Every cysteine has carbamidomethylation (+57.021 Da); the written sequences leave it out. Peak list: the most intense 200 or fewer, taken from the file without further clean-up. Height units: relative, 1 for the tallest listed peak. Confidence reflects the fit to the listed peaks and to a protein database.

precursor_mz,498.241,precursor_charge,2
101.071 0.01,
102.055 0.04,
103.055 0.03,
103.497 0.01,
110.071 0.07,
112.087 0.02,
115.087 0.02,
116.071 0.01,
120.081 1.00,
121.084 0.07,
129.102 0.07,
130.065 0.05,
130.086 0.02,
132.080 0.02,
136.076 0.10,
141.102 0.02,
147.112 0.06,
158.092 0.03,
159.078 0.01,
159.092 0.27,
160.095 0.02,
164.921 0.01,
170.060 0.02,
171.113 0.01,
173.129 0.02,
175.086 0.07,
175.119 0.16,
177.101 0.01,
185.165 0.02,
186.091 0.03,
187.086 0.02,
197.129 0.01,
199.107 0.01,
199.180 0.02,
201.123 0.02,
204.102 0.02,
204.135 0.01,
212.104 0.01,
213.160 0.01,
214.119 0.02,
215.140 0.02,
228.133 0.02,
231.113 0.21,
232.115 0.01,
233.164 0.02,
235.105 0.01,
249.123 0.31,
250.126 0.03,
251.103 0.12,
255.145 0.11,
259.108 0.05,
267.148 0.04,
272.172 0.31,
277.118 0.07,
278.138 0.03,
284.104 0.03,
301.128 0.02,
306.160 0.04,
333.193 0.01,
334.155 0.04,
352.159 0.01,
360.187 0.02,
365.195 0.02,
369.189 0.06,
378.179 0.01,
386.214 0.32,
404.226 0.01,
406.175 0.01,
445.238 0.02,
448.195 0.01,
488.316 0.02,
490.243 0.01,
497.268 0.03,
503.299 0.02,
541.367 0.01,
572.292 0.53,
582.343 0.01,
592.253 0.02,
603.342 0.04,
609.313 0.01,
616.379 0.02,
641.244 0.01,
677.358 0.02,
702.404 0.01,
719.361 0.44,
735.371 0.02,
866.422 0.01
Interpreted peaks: y1 +R at 175.119, y2 +P at 272.172, y3 +N at 386.214, y4 +W at 572.292, y5 +F at 719.361, y5++ at 360.187, y6 +F at 866.422, b2 +EF at 277.118, y1-NH3 at 158.092, y2-NH3 at 255.145, y3-NH3 at 369.189, y4-NH3++ at 278.138, b2-H2O at 259.108, b3-H2O at 406.175, b4-H2O at 592.253, a1 at 102.055, a2 at 249.123, internal-NP at 212.104, internal-WN at 301.128, internal-FW-CO at 306.160, internal-FW at 334.155, internal-FWN at 448.195, imm. R-NH3 at 112.087, imm. F at 120.081, imm. W at 159.092, imm. F isotope at 121.084, imm. W isotope at 160.095, a2 isotope at 250.126
Ranked matches:
1. EFFWNPR - 99%
Theoretical neutral mass: 994.4661 Da | Matched intensity: 72% | Cleavages seen: 6 of 6 | Taxon: Danio rerio | Observed mass: 994.467 Da

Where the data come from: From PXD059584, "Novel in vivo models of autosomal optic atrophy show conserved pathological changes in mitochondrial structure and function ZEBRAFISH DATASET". Sample species: Danio rerio. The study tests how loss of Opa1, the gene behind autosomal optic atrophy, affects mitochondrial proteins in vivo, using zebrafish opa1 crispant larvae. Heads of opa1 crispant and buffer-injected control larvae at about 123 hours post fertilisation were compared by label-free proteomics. Protein cleavage by trypsin. The peptides were measured on Q Exactive. Fragment peaks have been charge-reduced to 1+ wherever their charge could be determined.